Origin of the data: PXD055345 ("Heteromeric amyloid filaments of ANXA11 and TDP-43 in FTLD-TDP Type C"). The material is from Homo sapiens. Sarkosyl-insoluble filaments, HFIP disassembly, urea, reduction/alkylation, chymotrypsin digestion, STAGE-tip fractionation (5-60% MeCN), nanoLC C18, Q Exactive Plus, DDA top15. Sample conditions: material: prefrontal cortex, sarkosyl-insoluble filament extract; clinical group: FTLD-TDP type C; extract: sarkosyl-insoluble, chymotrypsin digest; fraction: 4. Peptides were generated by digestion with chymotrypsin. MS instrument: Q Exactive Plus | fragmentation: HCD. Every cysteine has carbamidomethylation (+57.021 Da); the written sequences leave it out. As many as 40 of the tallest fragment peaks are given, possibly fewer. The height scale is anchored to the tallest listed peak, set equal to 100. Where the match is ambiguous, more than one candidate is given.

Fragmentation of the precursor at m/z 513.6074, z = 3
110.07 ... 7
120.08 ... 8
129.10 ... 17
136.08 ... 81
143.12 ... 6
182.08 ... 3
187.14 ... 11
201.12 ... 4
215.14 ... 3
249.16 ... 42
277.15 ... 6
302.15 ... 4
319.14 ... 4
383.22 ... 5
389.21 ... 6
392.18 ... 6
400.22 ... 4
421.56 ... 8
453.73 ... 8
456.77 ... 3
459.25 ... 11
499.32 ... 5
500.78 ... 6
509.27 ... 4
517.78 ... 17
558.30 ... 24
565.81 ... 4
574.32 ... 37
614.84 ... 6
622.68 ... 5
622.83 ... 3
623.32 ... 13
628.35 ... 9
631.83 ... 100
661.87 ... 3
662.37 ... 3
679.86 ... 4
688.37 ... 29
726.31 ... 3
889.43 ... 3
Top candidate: YLDLKENQRGRF [0.99]
Modifications: none; Chemical formula: C68H107N21O20; Monoisotopic mass: 1537.8001 Da; Backbone bonds with an ion: 6 of 11; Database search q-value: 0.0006; Precursor neutral mass: 1537.800 Da; Order taken from the database: N7-F12
Fragment assignments:
120.08 Imm-F
136.08 Imm-Y
249.16 a2+
277.15 b2+
383.22 y9+++
389.21 y6++
392.18 b3+
421.56 y10+++
453.73 y7++
459.25 y11+++
509.27 y8-NH3++
517.78 y8++
565.81 y9-NH3++
574.32 y9++
622.83 y10-H2O++
623.32 y10-NH3++
631.83 y10++
679.86 y11-NH3++
688.37 y11++
889.43 y7-NH3+